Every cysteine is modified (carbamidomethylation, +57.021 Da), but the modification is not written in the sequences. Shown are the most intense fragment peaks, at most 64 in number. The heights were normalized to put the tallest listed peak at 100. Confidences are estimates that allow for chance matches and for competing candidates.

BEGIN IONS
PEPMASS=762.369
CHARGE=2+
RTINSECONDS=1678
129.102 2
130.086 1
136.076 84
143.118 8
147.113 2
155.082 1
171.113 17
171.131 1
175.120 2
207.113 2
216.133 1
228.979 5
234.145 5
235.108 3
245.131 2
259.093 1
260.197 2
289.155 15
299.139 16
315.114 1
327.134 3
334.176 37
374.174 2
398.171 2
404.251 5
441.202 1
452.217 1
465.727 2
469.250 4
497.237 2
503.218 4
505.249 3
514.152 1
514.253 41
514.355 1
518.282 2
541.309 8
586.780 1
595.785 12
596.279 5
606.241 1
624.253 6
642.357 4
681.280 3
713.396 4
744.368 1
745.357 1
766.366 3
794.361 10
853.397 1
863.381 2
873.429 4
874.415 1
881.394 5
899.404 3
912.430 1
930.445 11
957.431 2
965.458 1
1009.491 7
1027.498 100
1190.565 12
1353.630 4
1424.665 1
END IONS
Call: VAYYPGCATHGLSK (secure)
Modified residues: only the fixed ones
Chemical formula: C68H102N18O20S
Bond coverage: 12 of 13
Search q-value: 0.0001
Ions assigned: [(147.11, "y1 +K"), (234.15, "y2 +S"), (404.25, "y4 +GL"), (541.31, "y5 +H"), (642.36, "y6 +T"), (713.40, "y7 +A"), (873.43, "y8 +C"), (930.45, "y9 +G"), (465.73, "y9²⁺"), (1027.50, "y10 +P"), (514.25, "y10²⁺"), (1190.57, "y11 +Y"), (595.79, "y11²⁺"), (1353.63, "y12 +Y"), (1424.67, "y13 +A"), (171.11, "b2 +VA"), (334.18, "b3 +Y"), (497.24, "b4 +Y"), (129.10, "y1-H2O"), (130.09, "y1-NH3"), (216.13, "y2-H2O"), (912.43, "y9-H2O"), (1009.49, "y10-H2O"), (505.25, "y10-H2O²⁺"), (586.78, "y11-H2O²⁺"), (143.12, "a2"), (155.08, "internal PG"), (207.11, "internal AY-CO"), (235.11, "internal AY"), (299.14, "internal YY-CO"), (315.11, "internal PGC"), (327.13, "internal YY"), (398.17, "internal AYY"), (624.25, "internal PGCATH"), (136.08, "Y immonium")]

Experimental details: Sample conditions: organism: Metallosphaera javensis; material: whole cells; treatment: none (host monoculture). Proteins were proteolysed with trypsin. Instrument: Orbitrap Exploris 480; fragmentation: HCD.